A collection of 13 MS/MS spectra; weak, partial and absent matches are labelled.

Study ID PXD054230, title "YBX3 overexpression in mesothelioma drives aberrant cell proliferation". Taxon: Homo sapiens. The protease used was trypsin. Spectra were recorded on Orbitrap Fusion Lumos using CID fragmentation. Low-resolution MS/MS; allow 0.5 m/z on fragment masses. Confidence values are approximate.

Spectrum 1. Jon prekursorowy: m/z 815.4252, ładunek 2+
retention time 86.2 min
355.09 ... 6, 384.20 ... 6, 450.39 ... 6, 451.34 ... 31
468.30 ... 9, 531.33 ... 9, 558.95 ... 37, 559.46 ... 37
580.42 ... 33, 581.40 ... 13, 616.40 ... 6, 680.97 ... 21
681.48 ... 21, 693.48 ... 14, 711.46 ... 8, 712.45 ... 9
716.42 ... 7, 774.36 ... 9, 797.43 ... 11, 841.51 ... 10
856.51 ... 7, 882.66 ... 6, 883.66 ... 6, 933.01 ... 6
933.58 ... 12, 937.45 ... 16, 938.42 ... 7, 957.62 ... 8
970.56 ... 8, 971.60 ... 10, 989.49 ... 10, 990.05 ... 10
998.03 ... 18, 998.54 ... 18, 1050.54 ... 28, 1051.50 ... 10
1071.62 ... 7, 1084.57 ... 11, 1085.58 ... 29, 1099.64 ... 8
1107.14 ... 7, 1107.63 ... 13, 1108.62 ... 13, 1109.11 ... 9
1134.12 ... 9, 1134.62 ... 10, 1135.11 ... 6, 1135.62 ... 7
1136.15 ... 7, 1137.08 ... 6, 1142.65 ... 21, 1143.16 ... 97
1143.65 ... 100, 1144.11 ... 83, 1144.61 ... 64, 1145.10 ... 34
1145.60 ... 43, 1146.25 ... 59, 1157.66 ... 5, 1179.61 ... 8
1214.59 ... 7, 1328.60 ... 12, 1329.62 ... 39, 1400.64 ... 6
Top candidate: (ac)-GVQGFQDYIEK(tmtpro), 90%
Annotation: {"384.20": "b(4)", "451.34": "y(1)", "531.33": "b(5)", "580.42": "y(2)", "581.40": "y(2) isotope", "693.48": "y(3)", "716.42": "y(9) 2+", "774.36": "b(7)", "856.51": "y(4)", "937.45": "b(8)", "938.42": "b(8) isotope", "971.60": "y(5)", "1050.54": "b(9)", "1051.50": "b(9) isotope", "1099.64": "y(6)", "1179.61": "b(10)"}

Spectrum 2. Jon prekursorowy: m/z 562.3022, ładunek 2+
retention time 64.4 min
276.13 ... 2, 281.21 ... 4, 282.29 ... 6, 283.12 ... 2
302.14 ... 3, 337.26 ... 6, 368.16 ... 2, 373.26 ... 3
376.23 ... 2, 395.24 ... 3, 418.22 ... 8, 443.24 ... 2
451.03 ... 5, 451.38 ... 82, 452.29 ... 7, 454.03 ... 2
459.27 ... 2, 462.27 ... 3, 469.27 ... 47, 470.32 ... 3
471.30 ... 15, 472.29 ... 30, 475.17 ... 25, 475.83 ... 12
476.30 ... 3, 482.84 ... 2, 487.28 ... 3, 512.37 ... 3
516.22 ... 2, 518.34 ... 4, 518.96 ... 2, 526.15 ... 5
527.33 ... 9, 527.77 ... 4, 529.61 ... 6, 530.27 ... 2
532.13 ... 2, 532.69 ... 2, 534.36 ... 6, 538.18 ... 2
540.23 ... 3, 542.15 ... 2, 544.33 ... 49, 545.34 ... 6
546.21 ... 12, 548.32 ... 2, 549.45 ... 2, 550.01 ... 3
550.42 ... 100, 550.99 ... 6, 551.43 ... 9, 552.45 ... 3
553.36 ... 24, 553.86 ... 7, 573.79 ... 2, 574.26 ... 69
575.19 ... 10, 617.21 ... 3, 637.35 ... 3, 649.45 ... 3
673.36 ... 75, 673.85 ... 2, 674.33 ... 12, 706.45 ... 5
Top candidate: (ac)-MDEGVVK(tmtpro), 95%
Annotation: {"418.22": "b(3)", "451.38": "y(1)", "452.29": "y(1) isotope", "475.17": "b(4)", "475.83": "y(6) 2+", "550.42": "y(2)", "553.36": "precursor-H2O 2+", "574.26": "b(5)", "575.19": "b(5) isotope", "649.45": "y(3)", "673.36": "b(6)", "706.45": "y(4)"}

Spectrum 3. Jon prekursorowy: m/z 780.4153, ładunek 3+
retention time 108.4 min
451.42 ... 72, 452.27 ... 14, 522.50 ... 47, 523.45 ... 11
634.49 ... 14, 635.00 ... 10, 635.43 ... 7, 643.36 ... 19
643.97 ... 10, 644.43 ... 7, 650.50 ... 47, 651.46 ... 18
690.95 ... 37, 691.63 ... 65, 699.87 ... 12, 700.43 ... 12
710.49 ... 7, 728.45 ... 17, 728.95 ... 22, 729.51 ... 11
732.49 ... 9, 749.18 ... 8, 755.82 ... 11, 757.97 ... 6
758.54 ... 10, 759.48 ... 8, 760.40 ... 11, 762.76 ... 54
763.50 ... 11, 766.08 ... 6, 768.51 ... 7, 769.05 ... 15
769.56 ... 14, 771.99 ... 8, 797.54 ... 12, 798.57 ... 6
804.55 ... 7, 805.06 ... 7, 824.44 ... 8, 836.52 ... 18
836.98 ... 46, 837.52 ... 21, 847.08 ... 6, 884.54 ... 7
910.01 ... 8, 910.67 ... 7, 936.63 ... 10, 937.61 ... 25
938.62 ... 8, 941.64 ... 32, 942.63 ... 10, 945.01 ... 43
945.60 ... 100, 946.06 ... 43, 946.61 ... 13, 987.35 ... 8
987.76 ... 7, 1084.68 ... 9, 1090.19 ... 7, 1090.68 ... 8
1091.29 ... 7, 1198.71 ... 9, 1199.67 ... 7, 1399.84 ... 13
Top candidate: (tmtpro)-C(cam)LDMIFNSIGSFQAK(tmtpro), 99%
Annotation: {"451.42": "y(1)", "452.27": "y(1) isotope", "522.50": "y(2)", "523.45": "y(2) isotope", "634.49": "b(8)-H2O 2+", "643.36": "b(8) 2+", "650.50": "y(3)", "651.46": "y(3) isotope", "690.95": "b(9)-H2O 2+", "699.87": "b(9) 2+", "728.45": "b(10) 2+", "758.54": "y(11) 2+", "771.99": "b(11) 2+", "797.54": "y(4)", "798.57": "y(4) isotope", "824.44": "b(4)", "836.52": "b(12)-H2O 2+", "884.54": "y(5)", "937.61": "b(5)", "938.62": "b(5) isotope", "941.64": "y(6)", "942.63": "y(6) isotope", "945.01": "b(14) 2+", "1084.68": "b(6)", "1198.71": "b(7)", "1199.67": "b(7) isotope"}

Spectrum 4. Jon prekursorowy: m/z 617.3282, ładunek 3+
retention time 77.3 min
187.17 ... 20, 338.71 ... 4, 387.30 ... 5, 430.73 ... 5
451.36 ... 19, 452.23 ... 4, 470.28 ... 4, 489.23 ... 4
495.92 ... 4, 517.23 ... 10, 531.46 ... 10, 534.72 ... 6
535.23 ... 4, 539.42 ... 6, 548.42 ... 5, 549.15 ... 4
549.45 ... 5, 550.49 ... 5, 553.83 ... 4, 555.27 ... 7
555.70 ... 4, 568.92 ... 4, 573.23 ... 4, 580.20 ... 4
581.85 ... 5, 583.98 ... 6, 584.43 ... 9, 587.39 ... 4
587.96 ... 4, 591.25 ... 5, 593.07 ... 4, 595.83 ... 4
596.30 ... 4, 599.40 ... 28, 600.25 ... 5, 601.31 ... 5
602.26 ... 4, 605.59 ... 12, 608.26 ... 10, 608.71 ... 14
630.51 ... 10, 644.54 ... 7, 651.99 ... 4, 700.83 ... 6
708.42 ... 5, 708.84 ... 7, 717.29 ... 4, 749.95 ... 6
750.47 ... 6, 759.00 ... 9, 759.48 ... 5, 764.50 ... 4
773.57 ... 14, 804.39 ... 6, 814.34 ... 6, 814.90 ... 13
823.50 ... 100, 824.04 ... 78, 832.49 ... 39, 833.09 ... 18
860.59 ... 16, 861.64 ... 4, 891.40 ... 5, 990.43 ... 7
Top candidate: (tmtpro)-LIIESPSNTSSTEPA, 90%
Annotation: {"187.17": "y(2)", "531.46": "b(2)", "591.25": "y(6)", "630.51": "b(9) 2+", "644.54": "b(3)", "759.00": "b(12)-H2O 2+", "773.57": "b(4)", "823.50": "b(13)-H2O 2+", "832.49": "b(13) 2+", "860.59": "b(5)", "861.64": "b(5) isotope", "990.43": "y(10)"}

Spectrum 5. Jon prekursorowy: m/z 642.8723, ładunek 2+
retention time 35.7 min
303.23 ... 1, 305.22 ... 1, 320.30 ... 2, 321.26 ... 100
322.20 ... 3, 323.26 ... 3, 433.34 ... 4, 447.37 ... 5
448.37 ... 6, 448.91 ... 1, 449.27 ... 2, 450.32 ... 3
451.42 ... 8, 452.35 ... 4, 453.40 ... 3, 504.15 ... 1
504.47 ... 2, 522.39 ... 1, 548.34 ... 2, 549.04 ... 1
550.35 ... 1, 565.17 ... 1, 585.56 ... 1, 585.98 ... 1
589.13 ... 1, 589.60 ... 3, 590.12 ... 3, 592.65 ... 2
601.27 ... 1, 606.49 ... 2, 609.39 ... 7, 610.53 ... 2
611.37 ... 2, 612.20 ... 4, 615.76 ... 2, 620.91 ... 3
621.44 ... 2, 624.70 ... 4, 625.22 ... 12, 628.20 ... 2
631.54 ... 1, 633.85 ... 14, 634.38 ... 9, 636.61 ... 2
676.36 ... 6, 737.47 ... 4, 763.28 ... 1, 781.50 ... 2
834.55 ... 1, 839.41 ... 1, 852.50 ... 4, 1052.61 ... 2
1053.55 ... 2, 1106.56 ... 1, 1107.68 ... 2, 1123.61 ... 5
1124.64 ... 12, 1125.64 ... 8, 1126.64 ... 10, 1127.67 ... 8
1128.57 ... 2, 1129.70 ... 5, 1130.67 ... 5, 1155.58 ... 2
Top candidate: (tmtpro)-QAGDSAK(tmtpro), 90%
Annotation: {"451.42": "y(1)", "609.39": "y(3)", "610.53": "y(3) isotope", "633.85": "precursor-H2O 2+", "676.36": "b(4)", "781.50": "y(5)", "852.50": "y(6)"}

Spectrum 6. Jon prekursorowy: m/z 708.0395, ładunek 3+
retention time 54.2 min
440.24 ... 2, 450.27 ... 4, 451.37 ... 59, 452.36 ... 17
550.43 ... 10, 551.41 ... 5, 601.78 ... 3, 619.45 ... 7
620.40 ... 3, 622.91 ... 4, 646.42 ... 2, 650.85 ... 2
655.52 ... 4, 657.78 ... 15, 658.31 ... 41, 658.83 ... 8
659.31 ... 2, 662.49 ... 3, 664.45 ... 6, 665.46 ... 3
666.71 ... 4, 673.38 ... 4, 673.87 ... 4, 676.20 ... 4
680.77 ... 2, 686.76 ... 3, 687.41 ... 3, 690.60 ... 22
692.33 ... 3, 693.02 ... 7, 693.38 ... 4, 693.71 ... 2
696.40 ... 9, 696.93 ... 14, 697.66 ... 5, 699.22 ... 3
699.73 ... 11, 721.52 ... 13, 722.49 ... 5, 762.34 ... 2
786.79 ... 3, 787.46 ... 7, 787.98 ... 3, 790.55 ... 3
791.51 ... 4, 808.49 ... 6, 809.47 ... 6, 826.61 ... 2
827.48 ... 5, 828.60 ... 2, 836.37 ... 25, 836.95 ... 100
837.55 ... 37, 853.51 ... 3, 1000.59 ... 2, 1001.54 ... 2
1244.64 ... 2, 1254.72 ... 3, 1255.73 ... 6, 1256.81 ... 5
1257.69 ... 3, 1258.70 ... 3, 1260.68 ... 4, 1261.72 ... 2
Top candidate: (tmtpro)-NSIAYM(ox)DQASGNVK(tmtpro), 99%
Annotation: {"451.37": "y(1)", "452.36": "y(1) isotope", "550.43": "y(2)", "551.41": "y(2) isotope", "619.45": "b(3)", "620.40": "b(3) isotope", "646.42": "y(3)-H2O", "658.31": "b(9) 2+", "664.45": "y(3)", "665.46": "y(3) isotope", "673.38": "b(4)-NH3", "690.60": "b(4)", "721.52": "y(4)", "722.49": "y(4) isotope", "790.55": "y(5)-H2O", "791.51": "y(5)-NH3", "808.49": "y(5)", "836.37": "b(13) 2+", "853.51": "b(5)", "1000.59": "b(6)"}

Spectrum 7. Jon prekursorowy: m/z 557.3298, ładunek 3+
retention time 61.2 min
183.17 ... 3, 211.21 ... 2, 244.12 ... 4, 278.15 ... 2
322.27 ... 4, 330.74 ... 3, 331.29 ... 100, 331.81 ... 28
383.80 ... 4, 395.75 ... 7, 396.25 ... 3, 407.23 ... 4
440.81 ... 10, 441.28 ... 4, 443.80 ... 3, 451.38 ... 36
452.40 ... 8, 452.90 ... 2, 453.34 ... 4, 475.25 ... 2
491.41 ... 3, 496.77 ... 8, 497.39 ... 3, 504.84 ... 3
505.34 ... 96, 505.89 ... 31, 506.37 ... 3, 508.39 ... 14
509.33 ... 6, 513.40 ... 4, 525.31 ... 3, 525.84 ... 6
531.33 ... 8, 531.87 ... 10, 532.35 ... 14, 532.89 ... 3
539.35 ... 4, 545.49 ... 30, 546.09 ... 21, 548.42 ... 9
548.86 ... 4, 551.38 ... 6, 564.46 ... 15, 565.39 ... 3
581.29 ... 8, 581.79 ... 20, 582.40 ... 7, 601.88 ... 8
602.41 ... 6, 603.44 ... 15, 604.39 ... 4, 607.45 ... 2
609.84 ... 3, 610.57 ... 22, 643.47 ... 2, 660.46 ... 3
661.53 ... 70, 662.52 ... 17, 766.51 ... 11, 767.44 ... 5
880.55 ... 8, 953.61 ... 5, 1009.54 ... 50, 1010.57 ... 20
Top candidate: (tmtpro)-AVQYNEPLK(tmtpro), 99%
Annotation: {"331.29": "y(3) 2+", "383.80": "b(4) 2+", "395.75": "y(4) 2+", "440.81": "b(5) 2+", "451.38": "y(1)", "452.40": "y(1) isotope", "452.90": "y(5) 2+", "505.34": "b(6) 2+", "564.46": "y(2)", "565.39": "y(2) isotope", "603.44": "b(3)", "604.39": "b(3) isotope", "610.57": "b(8) 2+", "643.47": "y(3)-H2O", "661.53": "y(3)", "662.52": "y(3) isotope", "766.51": "b(4)", "767.44": "b(4) isotope", "880.55": "b(5)", "1009.54": "b(6)", "1010.57": "b(6) isotope"}

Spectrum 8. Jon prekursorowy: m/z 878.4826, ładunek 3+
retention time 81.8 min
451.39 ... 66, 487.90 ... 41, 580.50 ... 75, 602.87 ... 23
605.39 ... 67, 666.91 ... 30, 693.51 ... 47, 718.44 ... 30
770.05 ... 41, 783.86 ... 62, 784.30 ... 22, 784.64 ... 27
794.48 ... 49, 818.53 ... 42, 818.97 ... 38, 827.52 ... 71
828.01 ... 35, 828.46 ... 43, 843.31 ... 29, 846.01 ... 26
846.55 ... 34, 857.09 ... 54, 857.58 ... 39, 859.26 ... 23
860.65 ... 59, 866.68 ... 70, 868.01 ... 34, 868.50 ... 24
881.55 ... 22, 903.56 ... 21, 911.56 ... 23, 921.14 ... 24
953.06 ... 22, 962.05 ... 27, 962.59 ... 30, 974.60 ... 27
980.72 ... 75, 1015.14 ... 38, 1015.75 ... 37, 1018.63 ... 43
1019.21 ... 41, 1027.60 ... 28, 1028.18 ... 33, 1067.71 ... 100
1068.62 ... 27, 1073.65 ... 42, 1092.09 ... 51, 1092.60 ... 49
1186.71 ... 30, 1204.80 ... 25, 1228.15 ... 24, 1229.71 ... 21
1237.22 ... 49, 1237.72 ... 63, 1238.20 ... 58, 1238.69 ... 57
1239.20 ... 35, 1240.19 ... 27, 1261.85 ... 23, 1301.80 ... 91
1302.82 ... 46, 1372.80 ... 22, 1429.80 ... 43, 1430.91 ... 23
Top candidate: (tmtpro)-GQDLGQAVLDAGHSVSTLEK(tmtpro), 99%
Annotation: {"451.39": "y(1)", "580.50": "y(2)", "602.87": "y(8) 2+", "605.39": "b(3)", "666.91": "y(10) 2+", "693.51": "y(3)", "718.44": "b(4)", "783.86": "b(13) 2+", "794.48": "y(4)", "827.52": "b(14) 2+", "881.55": "y(5)", "903.56": "b(6)", "911.56": "b(16)-H2O 2+", "962.05": "b(17)-H2O 2+", "974.60": "b(7)", "980.72": "y(6)", "1015.14": "y(17) 2+", "1027.60": "b(18) 2+", "1067.71": "y(7)", "1068.62": "y(7) isotope", "1073.65": "b(8)", "1092.09": "b(19) 2+", "1186.71": "b(9)", "1204.80": "y(8)", "1261.85": "y(9)", "1301.80": "b(10)", "1302.82": "b(10) isotope", "1372.80": "b(11)", "1429.80": "b(12)", "1430.91": "b(12) isotope"}

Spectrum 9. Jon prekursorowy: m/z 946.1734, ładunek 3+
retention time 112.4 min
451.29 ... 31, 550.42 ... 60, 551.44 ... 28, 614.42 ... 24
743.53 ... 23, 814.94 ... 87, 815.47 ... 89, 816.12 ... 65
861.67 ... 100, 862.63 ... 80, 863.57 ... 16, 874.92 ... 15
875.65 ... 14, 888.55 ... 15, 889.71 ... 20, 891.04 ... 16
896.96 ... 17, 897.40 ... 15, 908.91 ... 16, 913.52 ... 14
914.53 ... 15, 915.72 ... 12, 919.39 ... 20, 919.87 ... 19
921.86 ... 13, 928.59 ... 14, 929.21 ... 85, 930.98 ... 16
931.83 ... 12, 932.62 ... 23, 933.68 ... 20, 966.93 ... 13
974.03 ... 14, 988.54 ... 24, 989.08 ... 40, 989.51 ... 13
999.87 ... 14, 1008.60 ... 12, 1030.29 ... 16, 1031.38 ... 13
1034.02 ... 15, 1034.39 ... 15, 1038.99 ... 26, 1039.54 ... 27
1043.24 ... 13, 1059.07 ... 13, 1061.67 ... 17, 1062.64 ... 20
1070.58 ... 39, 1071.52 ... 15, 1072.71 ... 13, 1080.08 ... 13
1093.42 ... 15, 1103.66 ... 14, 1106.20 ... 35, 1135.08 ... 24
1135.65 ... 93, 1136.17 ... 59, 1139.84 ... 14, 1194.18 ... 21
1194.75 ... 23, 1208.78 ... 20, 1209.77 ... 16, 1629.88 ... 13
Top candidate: (tmtpro)-FVC(cam)M(ox)LVTEDNVFEAPTIVK(tmtpro), 99%
Annotation: {"451.29": "y(1)", "550.42": "y(2)", "814.94": "b(11) 2+", "861.67": "y(5)", "888.55": "b(12) 2+", "932.62": "y(6)", "988.54": "b(14) 2+", "1061.67": "y(7)", "1070.58": "b(6)", "1071.52": "b(6) isotope", "1208.78": "y(8)", "1209.77": "y(8) isotope"}

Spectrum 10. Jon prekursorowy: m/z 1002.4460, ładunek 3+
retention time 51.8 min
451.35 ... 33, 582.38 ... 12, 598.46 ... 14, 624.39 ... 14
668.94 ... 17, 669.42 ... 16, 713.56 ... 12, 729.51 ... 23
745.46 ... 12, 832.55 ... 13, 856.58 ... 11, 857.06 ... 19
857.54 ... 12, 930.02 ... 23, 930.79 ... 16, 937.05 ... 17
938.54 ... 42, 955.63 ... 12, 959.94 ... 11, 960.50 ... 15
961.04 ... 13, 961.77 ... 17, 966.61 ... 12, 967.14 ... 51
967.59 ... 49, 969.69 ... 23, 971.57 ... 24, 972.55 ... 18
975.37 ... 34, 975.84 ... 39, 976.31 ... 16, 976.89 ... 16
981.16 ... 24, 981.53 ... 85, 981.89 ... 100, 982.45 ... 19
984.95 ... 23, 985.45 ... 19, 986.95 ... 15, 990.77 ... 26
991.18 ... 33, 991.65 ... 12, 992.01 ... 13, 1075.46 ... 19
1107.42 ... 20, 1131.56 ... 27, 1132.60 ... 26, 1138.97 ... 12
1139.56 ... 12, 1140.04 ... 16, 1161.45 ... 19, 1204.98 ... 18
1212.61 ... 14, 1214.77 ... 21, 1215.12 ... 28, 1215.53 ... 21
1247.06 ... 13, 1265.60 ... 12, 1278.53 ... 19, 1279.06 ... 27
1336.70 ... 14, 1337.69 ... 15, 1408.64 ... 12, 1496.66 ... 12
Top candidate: (tmtpro)-QHM(ox)DSSTSAASSSNYC(cam)NQM(ox)MK(tmtpro), 70%; else (tmtpro)-QHM(ox)DSSTSAASSSNYC(cam)NQMM(ox)K(tmtpro), 25%
These differ only in where the modification sits.
Annotation for the leading candidate: {"451.35": "y(1)", "582.38": "y(2)", "668.94": "b(10) 2+", "729.51": "y(3)", "832.55": "b(4)", "856.58": "b(14) 2+", "857.54": "y(4)", "971.57": "y(5)", "972.55": "y(5) isotope", "1131.56": "y(6)", "1138.97": "b(18) 2+", "1212.61": "b(19) 2+", "1265.60": "b(9)", "1336.70": "b(10)", "1408.64": "y(8)"}

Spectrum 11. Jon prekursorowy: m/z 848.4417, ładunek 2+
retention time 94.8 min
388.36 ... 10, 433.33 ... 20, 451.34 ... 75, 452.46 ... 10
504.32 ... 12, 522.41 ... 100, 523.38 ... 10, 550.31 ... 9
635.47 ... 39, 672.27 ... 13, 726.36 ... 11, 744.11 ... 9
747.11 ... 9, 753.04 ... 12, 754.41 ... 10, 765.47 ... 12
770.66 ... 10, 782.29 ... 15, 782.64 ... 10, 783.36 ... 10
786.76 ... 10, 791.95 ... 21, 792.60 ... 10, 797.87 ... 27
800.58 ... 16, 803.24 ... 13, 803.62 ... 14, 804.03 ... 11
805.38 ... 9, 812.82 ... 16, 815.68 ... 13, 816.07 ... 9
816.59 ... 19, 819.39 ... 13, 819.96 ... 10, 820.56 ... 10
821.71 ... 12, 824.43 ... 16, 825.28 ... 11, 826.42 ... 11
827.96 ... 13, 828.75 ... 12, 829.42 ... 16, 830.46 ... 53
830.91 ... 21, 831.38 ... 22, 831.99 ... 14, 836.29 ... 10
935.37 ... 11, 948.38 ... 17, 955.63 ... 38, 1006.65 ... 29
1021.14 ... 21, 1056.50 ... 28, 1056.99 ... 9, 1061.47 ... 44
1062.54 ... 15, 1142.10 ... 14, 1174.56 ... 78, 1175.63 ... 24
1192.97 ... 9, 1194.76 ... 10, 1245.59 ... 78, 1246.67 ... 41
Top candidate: (ac)-M(ox)EGQSVEELLAK(tmtpro), 99%
Annotation: {"433.33": "y(1)-H2O", "451.34": "y(1)", "452.46": "y(1) isotope", "522.41": "y(2)", "523.38": "y(2) isotope", "635.47": "y(3)", "672.27": "b(6)-H2O", "819.39": "b(7)", "948.38": "b(8)", "1006.65": "y(6)", "1061.47": "b(9)", "1062.54": "b(9) isotope", "1174.56": "b(10)", "1175.63": "b(10) isotope", "1245.59": "b(11)", "1246.67": "b(11) isotope"}

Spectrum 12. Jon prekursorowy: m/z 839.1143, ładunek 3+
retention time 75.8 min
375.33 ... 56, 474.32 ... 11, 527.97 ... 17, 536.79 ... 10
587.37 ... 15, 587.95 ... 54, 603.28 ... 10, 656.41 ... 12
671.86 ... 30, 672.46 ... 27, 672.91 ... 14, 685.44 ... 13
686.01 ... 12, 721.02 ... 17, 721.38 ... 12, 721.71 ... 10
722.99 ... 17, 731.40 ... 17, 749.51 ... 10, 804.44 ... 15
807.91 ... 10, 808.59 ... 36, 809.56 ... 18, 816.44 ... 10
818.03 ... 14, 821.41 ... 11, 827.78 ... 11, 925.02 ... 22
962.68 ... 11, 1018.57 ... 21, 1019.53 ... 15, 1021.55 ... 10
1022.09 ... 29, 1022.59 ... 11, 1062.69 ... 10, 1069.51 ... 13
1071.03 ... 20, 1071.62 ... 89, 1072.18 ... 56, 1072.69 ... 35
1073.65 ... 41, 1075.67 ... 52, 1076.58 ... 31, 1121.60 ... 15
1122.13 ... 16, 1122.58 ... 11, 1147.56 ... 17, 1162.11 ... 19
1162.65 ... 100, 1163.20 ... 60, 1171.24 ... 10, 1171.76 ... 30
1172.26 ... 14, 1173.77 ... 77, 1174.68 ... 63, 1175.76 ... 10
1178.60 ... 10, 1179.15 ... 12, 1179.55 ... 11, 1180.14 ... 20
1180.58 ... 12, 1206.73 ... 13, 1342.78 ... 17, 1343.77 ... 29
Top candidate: (tmtpro)-QYLVTYTPVAGGETQEVTVR, 90%
Annotation: {"375.33": "y(3)", "474.32": "y(4)", "671.86": "y(13) 2+", "721.02": "b(10) 2+", "731.40": "y(6)", "749.51": "b(11) 2+", "808.59": "b(4)", "809.56": "b(4) isotope", "1018.57": "y(9)", "1019.53": "y(9) isotope", "1021.55": "b(16) 2+", "1075.67": "y(10)", "1076.58": "y(10) isotope", "1121.60": "b(18) 2+", "1171.24": "b(19) 2+", "1173.77": "b(7)", "1174.68": "b(7) isotope", "1342.78": "y(13)"}

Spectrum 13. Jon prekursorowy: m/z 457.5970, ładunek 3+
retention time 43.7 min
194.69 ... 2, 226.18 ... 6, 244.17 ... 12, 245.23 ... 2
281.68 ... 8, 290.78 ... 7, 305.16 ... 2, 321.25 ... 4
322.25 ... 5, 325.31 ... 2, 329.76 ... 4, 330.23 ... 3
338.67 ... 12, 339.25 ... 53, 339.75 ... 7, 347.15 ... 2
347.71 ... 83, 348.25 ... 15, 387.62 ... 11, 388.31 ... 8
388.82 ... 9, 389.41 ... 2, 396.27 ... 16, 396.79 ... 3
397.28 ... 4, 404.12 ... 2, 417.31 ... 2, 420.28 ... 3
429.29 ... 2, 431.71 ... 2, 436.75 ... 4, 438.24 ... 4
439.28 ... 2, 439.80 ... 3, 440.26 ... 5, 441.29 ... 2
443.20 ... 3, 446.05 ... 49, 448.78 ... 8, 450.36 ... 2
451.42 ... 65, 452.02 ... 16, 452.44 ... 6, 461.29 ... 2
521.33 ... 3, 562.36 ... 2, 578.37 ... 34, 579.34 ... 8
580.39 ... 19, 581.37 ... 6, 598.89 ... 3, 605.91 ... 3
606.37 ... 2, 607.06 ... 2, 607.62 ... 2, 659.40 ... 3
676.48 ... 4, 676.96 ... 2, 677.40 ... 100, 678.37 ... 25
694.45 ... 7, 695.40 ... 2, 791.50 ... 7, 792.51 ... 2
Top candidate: (tmtpro)-DTGVNEK(tmtpro), 99%
Annotation: {"339.25": "b(4) 2+", "347.71": "y(3) 2+", "396.27": "b(5) 2+", "420.28": "b(1)", "451.42": "y(1)", "521.33": "b(2)", "578.37": "b(3)", "579.34": "b(3) isotope", "580.39": "y(2)", "581.37": "y(2) isotope", "659.40": "b(4)-H2O", "676.48": "y(3)-H2O", "677.40": "b(4)", "678.37": "b(4) isotope", "694.45": "y(3)", "695.40": "y(3) isotope", "791.50": "b(5)", "792.51": "b(5) isotope"}